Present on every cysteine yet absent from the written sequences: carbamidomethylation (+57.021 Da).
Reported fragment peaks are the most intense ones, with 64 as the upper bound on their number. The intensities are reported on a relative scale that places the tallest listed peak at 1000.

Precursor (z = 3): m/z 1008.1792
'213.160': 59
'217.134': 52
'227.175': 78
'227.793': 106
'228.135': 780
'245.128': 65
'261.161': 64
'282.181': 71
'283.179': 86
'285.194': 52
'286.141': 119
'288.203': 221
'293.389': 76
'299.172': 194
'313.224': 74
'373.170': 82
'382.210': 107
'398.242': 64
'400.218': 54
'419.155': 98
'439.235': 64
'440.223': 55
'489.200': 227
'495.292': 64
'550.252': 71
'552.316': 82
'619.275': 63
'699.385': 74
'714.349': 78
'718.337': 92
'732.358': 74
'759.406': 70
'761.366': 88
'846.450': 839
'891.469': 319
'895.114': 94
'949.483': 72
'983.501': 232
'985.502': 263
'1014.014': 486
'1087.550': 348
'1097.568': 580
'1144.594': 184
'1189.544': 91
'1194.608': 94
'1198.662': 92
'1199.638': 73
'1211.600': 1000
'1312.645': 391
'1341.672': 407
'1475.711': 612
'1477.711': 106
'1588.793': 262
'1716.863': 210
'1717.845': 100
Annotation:
mz,ion
288.203,y(2) +LR
846.450,y(7)
983.501,y(8) +H
1211.600,y(10) +PM
1312.645,y(11) +T
1475.711,y(12) +Y
1588.793,y(13) +I
1716.863,y(14) +Q
985.502,y(17)++ +PGV
1014.014,y(18)++ +G
1087.550,y(19)++ +F
1194.608,y(21)++ +TL
400.218,y(3)-NH3
282.181,b(3)-H2O
718.337,b(7)-H2O
217.134,int. PF-CO
228.135,int. VQ
245.128,int. PF
261.161,int. LF
286.141,int. IGD
373.170,int. SIGD
382.210,int. PGVQ
398.242,int. GVQI
495.292,int. PGVQI
Proposed sequence: VSIGDYTLFGPGVQIYTPMHPFNAELR
Confidence: 0.90
Close rivals: none found
Mods: none; Theoretical neutral mass: 3021.5059 Da; Precursor error: +3.3 ppm; Share of listed intensity explained: 63%; Bonds covered: 12 of 26; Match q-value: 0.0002; Taxon: Myxococcus xanthus; Neutral mass: 3021.516 Da; Order taken from the database: V1-Y6, T7-L8, P11-V13, P18-M19, P21-E25, L26-R27

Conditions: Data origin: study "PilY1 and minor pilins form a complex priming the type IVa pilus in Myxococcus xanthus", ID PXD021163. This one is from Myxococcus xanthus DK 1622. Experimental condition: strain: DK1622 derivative. Peptides were generated by digestion with trypsin. Run on Q Exactive.